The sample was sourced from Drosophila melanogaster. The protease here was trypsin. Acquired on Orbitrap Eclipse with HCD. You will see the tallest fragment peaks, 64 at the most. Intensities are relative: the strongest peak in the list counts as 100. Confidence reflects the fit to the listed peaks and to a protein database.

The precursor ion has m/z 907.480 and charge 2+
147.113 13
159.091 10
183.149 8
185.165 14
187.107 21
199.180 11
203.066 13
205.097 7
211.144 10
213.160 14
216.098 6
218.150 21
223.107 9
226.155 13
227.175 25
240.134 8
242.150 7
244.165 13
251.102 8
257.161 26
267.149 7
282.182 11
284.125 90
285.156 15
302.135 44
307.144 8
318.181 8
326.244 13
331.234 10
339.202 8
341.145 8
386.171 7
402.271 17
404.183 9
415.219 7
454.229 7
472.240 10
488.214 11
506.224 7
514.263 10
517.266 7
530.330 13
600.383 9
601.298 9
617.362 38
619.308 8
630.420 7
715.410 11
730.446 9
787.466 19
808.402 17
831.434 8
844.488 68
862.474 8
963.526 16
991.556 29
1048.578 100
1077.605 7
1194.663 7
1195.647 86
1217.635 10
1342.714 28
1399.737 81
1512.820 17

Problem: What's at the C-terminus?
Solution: Lysine (K)

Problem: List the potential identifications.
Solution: DSVIGFFGFGGISQAIAK (almost certain, 99%)

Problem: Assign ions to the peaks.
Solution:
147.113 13 y1
159.091 10 none
183.149 8 none
185.165 14 int VI-28
187.107 21 int SV
199.180 11 none
203.066 13 b2
205.097 7 int GF
211.144 10 none
213.160 14 int VI
216.098 6 int SQ
218.150 21 y2
223.107 9 none
226.155 13 none
227.175 25 none
240.134 8 none
242.150 7 none
244.165 13 none
251.102 8 none
257.161 26 none
267.149 7 none
282.182 11 none
284.125 90 b3-18
285.156 15 none
302.135 44 b3
307.144 8 none
318.181 8 int IGF
326.244 13 none
331.234 10 y3
339.202 8 none
341.145 8 none
386.171 7 none
402.271 17 y4
404.183 9 none
415.219 7 b4
454.229 7 b5-18
472.240 10 b5
488.214 11 none
506.224 7 none
514.263 10 none
517.266 7 none
530.330 13 y5
600.383 9 none
601.298 9 b6-18
617.362 38 y6
619.308 8 b6
630.420 7 none
715.410 11 none
730.446 9 y7
787.466 19 y8
808.402 17 none
831.434 8 none
844.488 68 y9
862.474 8 none
963.526 16 none
991.556 29 y10
1048.578 100 y11
1077.605 7 none
1194.663 7 none
1195.647 86 y12
1217.635 10 none
1342.714 28 y13
1399.737 81 y14
1512.820 17 y15